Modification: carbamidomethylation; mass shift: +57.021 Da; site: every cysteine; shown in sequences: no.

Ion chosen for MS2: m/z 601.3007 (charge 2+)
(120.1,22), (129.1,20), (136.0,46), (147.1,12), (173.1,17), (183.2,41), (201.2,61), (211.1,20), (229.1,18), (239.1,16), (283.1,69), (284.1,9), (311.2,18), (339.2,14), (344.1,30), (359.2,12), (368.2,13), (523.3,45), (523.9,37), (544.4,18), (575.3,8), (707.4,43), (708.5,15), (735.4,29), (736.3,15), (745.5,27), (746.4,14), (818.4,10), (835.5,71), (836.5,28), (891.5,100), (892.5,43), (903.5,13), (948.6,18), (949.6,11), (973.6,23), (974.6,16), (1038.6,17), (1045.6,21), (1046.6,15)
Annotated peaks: 147.1 is y1; 359.2 is y3; 575.3 is y5; 735.4 is y6; 891.5 is y8; 1038.6 is y9; 311.2 is b2; 368.2 is b3; 129.1 is y1-H2O; 283.1 is a2; 120.1 is F immonium; 736.3 is y6 13C; 892.5 is y8 13C
Sequences that fit:
1. YFGVCSEVIK - 99%
Intensity explained: 35%
Backbone bonds with an ion: 7 of 9
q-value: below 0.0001
Measured neutral mass: 1200.587 Da
Stretches of unproven order: S6-E7, V8-I9

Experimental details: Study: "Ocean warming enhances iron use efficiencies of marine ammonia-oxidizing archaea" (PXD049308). Species sampled: Nitrosopumilus maritimus SCM1. Experimental condition: strain: SCM1; material: whole cells; medium: trace metal clean medium with 1 mM ammonia. Digestion enzyme: trypsin. What were the spectra measured on? Orbitrap Fusion. Fragment tolerance: 0.5 m/z.